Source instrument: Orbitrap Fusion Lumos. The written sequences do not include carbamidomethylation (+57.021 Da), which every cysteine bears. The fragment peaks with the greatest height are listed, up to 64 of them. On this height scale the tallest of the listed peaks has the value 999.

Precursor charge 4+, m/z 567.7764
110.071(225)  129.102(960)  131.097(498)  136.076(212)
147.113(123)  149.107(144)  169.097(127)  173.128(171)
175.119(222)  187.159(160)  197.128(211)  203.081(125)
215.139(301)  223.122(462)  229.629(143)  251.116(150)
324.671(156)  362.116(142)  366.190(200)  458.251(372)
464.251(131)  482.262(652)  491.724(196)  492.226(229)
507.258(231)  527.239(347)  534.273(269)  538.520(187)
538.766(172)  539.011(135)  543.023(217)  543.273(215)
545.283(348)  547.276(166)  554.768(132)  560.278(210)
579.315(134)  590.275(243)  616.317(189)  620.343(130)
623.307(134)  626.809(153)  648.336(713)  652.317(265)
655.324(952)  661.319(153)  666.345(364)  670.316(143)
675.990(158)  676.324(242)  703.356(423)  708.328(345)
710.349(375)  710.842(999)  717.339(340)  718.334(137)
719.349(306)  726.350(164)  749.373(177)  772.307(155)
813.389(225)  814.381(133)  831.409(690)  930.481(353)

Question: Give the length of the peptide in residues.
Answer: 20 residues in total.

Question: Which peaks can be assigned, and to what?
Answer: 175.12 -> y1 +R; 458.25 -> y3 +PW; 229.63 -> y3^2; 545.28 -> y4 +S; 616.32 -> y5 +A; 703.36 -> y6 +S; 930.48 -> y8 +VQ; 534.27 -> y9^2 +H; 626.81 -> y11^2 +NA; 655.32 -> y12^2 +G; 590.28 -> y16^3; 675.99 -> y18^3 +KE; 719.35 -> b13^2; 482.26 -> b4-18; 579.32 -> b5-18; 666.35 -> b6-18; 813.39 -> b7-18; 710.35 -> b13-18^2; 710.84 -> b13-17^2; 215.14 -> a2; 110.07 -> Imm-H; 676.32 -> y18^3 13C; 814.38 -> b7-18 13C

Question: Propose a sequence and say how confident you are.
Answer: ELKEPSM(+15.99)QGNAHVQSASPWR (confident, 99%)

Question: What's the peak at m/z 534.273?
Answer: It is y9^2 at m/z 534.273: the last 9 residues (HVQSASPWR), charge 2+.

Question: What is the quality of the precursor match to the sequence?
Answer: The theoretical m/z is 567.7761, which gives an error of +0.5 ppm.

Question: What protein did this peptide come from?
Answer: Protein ESSENTIAL FOR POTEXVIRUS ACCUMULATION 1 (EXA1, Q9FMM3), residues 438 to 457.

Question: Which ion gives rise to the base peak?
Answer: The ion at m/z 710.842 is b13-17^2, corresponding to the first 13 residues (ELKEPSMQGNAHV), charge 2+ after loss of ammonia.